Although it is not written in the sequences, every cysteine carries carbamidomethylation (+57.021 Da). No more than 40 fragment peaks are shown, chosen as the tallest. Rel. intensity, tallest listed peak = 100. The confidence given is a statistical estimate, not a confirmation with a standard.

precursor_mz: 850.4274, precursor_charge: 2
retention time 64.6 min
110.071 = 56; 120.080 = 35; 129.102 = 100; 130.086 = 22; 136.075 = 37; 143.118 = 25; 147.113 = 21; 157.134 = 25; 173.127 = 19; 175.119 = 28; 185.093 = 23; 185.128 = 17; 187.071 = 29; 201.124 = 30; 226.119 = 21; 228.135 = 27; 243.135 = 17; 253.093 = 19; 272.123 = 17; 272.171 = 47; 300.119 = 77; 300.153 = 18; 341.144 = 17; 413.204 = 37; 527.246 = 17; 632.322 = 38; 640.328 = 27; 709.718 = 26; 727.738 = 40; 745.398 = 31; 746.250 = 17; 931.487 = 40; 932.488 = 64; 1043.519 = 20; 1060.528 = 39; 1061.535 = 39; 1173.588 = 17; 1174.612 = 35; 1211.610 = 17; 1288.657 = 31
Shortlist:
  (ac)-AADLNLEWICSLPR, probability 99%
Monoisotopic mass: 1698.8399 Da
Mass error: +0.2 ppm
Intensity explained: 39%
Bonds covered: 10 of 13
Source protein: Pleckstrin homology domain containing, family A member 5 (Plekha5, E9Q6H8)
Location: 2-15
Organism: Mus musculus
Measured neutral mass: 1698.840 Da
Residues whose order the peaks leave open: A1-A2, C10-L12
Peak annotations: 300.12 [b3] | 272.17 [y2] | 931.49 [y7] | 1061.54 [y8 M+1] | 1060.53 [y8] | 632.32 [y5] | 413.20 [b4] | 745.40 [y6] | 175.12 [y1] | 640.33 [b6] | 185.09 [b2] | 300.15 [internal ADL] | 527.25 [b5] | 272.12 [a3] | 1173.59 [y9]

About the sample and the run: Sample organism: Mus musculus. Experimental condition: material: keratinocytes; genotype: Cre-inducible TurboID-MAP3K1 transgenic. Digestion: trypsin. Acquisition details: instrument Orbitrap Eclipse, fragmentation HCD.